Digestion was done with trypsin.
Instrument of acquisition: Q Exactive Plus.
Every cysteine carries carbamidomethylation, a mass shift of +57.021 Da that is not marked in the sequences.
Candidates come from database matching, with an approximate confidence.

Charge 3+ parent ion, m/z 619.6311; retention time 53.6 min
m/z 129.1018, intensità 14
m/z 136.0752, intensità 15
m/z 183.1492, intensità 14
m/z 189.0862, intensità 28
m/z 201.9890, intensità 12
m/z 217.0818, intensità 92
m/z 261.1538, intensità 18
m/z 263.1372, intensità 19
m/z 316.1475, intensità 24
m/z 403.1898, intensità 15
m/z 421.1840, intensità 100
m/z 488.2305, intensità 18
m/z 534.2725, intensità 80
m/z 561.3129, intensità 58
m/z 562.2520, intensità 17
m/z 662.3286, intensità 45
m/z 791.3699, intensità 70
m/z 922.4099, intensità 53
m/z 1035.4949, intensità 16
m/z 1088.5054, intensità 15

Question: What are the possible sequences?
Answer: {"SEVYLTELMEQICNK": "99%"}

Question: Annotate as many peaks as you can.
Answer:
* 129.1018 = y_1-H2O
* 136.0752 = Y immonium
* 189.0862 = a_2
* 217.0818 = b_2
* 261.1538 = y_2
* 263.1372 = internal VY
* 316.1475 = b_3
* 421.1840 = y_3
* 534.2725 = y_4
* 662.3286 = y_5
* 791.3699 = y_6
* 922.4099 = y_7
* 1035.4949 = y_8

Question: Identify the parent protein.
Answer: DUF3456 domain-containing protein (NEZAVI_LOCUS12350, A0A9P0HJL0), residues 97 to 111.

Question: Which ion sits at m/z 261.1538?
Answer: The m/z 261.1538 peak is y_2, meaning the last 2 residues (NK), charge 1+.

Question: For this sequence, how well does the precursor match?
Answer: By calculation the m/z is 619.6305, which means an error of +1.0 ppm.

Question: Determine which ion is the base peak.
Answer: At m/z 421.1840: y_3, corresponding to the last 3 residues (CNK), charge 1+.